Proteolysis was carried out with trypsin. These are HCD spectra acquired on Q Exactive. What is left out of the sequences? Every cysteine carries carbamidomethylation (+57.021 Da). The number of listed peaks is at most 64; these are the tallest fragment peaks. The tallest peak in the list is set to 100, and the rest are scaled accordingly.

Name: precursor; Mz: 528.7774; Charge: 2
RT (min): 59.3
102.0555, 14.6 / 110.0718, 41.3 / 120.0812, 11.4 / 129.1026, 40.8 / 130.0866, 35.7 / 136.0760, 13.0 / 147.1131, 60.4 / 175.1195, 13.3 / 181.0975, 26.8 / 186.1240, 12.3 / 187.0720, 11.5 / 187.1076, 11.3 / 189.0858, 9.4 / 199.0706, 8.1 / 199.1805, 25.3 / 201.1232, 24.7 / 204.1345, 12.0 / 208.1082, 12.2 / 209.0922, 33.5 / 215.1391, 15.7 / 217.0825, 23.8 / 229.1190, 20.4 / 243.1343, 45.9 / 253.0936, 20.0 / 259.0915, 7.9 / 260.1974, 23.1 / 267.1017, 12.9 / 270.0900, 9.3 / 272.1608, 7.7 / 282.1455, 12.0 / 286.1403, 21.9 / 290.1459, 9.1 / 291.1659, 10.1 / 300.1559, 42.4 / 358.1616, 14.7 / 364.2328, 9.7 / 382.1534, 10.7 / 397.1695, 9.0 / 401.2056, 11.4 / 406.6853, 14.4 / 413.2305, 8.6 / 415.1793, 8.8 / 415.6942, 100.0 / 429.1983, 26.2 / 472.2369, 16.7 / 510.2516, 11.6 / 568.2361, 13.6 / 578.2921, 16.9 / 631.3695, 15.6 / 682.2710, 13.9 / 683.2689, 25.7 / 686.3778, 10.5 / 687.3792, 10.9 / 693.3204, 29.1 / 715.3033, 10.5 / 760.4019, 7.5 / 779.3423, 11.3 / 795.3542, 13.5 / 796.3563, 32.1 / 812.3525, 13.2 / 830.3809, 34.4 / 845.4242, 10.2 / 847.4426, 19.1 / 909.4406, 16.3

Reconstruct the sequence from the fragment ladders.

The 2+ precursor at m/z 528.7774 corresponds to a neutral mass of 1055.540 Da.

y ladder from the C-terminus, baseline water + proton = 19.018:
y1 147.1131: +128.0953 = K
y2 204.1345: +57.0214 = G
y3 291.1659: +87.0314 = S
y5 578.2921: +287.1262 = a gap (could be M + R, or T + W, in either order)
y6 693.3204: +115.0283 = D
y7 830.3809: +137.0605 = H
Spacing between the final y ion and MH+: 226.17 = a mass that would fit L/I + L/I

Partial sequence: <226.17>HD<287.1262>SGK.

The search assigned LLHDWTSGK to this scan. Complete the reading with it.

Gap 226.17 -> LL (226.168)
Gap 287.1262 -> WT (287.127)
The whole peptide comes to 1055.540 Da, against 1055.540 measured.

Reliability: firm
Peak annotations:
- y7^2, 415.6942
- y1, 147.1131
- immonium H, 110.0718
- y1-H2O, 129.1026
- y1-NH3, 130.0866
- y7, 830.3809
- y6, 693.3204
- a2, 199.1805
- y5, 578.2921
- y8^2, 472.2369
- y7-H2O^2, 406.6853
- y2-H2O, 186.1240
- y2, 204.1345
- y2-NH3, 187.1076
- y3, 291.1659
- b3, 364.2328